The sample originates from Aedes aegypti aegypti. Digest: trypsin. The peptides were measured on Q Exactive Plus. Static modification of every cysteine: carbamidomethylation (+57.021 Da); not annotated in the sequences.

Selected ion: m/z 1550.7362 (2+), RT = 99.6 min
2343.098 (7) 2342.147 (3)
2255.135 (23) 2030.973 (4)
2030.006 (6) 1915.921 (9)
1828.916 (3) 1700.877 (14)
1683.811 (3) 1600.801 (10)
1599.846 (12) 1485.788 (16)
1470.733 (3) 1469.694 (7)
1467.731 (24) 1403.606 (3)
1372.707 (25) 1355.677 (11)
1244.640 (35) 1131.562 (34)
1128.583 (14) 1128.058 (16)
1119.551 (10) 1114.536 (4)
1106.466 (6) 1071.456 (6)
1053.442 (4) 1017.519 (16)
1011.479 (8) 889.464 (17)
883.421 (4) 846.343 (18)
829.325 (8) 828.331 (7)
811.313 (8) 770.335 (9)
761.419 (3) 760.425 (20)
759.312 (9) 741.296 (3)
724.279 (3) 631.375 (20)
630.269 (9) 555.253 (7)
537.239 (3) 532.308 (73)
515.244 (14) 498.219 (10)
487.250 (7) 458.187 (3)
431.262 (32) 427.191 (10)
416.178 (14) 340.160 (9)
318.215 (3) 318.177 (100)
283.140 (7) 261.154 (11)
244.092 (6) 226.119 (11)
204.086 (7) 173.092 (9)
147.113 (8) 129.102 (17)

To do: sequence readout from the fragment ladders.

For precursor m/z 1550.7362 and charge 2+: neutral mass 3099.458 Da.

y-ion series, C-terminus onward, starting at 19.018 (water plus a proton):
y1 147.113: +128.095 = K
y2 261.154: +114.041 = N
y3 318.177: +57.023 = G
y4 431.262: +113.085 = L/I
y5 532.308: +101.046 = T
y6 631.375: +99.067 = V
y7 760.425: +129.050 = E
y8 889.464: +129.039 = E
y9 1017.519: +128.055 = Q
y10 1131.562: +114.043 = N
y11 1244.640: +113.078 = L/I
y12 1372.707: +128.067 = Q
y13 1485.788: +113.081 = L/I
y14 1599.846: +114.058 = N
y15 1700.877: +101.031 = T
y16 1828.916: +128.039 = Q
y18 2030.006: +201.090 = a gap that fits N + S (order open)
y20 2255.135: +225.129 = a gap that fits K + P, or P + Q (order open)
Taking the last y ion from MH+ leaves 845.33 = a stretch that the mass alone does not identify

b series, read from the N-terminus, starting from a proton (1.007):
b2 173.092: +172.085 = a gap that fits A + T (order open)
b4 416.178: +243.086 = a gap that fits D + Q, or E + N, or G + W (order open)
b5 515.244: +99.066 = V
b6 630.269: +115.025 = D
b7 759.312: +129.043 = E
b8 846.343: +87.031 = S
b10 1071.456: +225.113 = a gap that fits P + Q (order open)

What the steps support is {172.085}{243.086}VDES{225.113}{201.090}QTNLQLNQEEVTLGNK; they leave the rest open. Mass does not tell L from I, so L stands for either.

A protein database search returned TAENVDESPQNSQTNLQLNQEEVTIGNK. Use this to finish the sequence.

172.085 Da is TA, whose residues add up to 172.085.
243.086 Da is EN, whose residues add up to 243.086.
225.113 Da is PQ, whose residues add up to 225.111.
201.090 Da is NS, whose residues add up to 201.075.
Peptide mass: 3099.459 Da (calculated).

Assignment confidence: high, 99%
Fragment annotation: 129.102 is y1-H2O, 147.113 is y1, 173.092 is b2, 226.119 is internal PQ, 244.092 is internal EN, 261.154 is y2, 318.177 is y3, 340.160 is internal PQN, 416.178 is b4, 427.191 is internal SPQN, 431.262 is y4, 458.187 is internal ENVD, 487.250 is a5, 498.219 is b5-NH3, 515.244 is b5, 532.308 is y5, 555.253 is internal PQNSQ, 630.269 is b6, 631.375 is y6, 741.296 is b7-H2O, 759.312 is b7, 760.425 is y7, 828.331 is b8-H2O, 829.325 is b8-NH3, 846.343 is b8, 889.464 is y8, 1017.519 is y9, 1053.442 is b10-H2O, 1071.456 is b10, 1114.536 is y10-NH3, 1119.551 is y20-NH3^2, 1128.058 is y20^2, 1131.562 is y10, 1244.640 is y11, 1355.677 is y12-NH3, 1372.707 is y12, 1485.788 is y13, 1599.846 is y14, 1700.877 is y15, 1828.916 is y16, 2030.006 is y18, 2255.135 is y20, 2342.147 is y21